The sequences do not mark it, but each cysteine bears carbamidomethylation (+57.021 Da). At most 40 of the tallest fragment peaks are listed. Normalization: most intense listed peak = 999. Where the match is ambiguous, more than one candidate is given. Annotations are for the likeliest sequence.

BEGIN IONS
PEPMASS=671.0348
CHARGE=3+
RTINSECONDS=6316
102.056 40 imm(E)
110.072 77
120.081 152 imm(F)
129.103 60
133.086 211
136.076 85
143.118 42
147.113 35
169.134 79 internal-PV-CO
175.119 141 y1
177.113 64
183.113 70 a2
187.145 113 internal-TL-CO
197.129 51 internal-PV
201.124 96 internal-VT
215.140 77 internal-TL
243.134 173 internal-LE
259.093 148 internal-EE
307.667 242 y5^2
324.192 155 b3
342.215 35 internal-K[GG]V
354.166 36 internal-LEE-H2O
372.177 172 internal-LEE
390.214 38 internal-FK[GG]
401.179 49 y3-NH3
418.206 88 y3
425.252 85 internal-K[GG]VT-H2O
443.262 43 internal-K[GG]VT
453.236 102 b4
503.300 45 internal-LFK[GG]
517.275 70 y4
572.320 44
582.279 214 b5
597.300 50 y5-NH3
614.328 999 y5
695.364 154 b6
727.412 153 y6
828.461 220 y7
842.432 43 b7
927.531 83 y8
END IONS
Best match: [Gln->pyro-Glu]-QVLEELFK[GG]VTLPVNER - secure
Formula: C91H147N23O28
Calculated mass: 2010.0786 Da
Precursor mass error: +2.0 ppm
Matched intensity: 87%
Cleavages seen: 12 of 15
Species: Homo sapiens
Measured neutral mass: 2010.083 Da

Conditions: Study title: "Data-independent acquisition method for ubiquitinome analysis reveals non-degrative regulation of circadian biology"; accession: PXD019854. In terms of species, the sample is from Homo sapiens. Sample conditions: strain: U2OS; material: cells; treatment: MG132 (proteasome inhibitor); dose: 10 µM; time: 4 h; medium: DMEM with 10% fetal bovine serum; extract: diGly (K-ε-GG) antibody enrichment; fraction: pool P2. Proteolysis: trypsin. Spectra were acquired by HCD fragmentation; the instrument was Q Exactive.